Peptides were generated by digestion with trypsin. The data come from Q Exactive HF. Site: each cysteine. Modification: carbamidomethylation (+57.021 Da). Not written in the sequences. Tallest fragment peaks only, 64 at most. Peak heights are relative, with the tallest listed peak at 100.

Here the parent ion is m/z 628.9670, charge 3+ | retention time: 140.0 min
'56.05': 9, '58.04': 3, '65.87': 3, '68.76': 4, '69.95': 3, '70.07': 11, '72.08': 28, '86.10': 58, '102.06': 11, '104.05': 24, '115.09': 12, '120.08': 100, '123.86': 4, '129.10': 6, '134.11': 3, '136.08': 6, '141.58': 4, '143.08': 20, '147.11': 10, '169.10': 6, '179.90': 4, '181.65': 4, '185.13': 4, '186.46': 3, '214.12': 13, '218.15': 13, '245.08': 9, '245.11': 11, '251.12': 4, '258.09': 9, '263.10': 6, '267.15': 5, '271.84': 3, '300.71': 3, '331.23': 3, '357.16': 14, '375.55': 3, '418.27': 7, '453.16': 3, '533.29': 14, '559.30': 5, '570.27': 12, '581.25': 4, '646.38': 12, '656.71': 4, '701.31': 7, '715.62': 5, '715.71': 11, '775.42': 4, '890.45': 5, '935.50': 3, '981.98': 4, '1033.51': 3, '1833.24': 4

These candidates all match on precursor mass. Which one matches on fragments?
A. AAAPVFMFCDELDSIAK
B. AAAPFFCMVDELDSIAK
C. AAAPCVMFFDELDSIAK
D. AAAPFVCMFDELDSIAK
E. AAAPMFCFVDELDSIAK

Answer C: AAAPCVMFFDELDSIAK.

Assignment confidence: 0.99
Marked peaks:
70.07	imm(P)
72.08	imm(V)
86.10	imm(L/I)
102.06	imm(E)
104.05	imm(M)
115.09	a2+
120.08	imm(F)
129.10	y1-H2O+
143.08	b2+
147.11	y1+
169.10	int AP
185.13	int IA
214.12	b3+
218.15	y2+
245.08	int DE
258.09	int PC
263.10	int FD
267.15	y5++
331.23	y3+
357.16	int PCV
418.27	y4+
533.29	y5+
570.27	b6+
646.38	y6+
701.31	b7+
775.42	y7+
890.45	y8+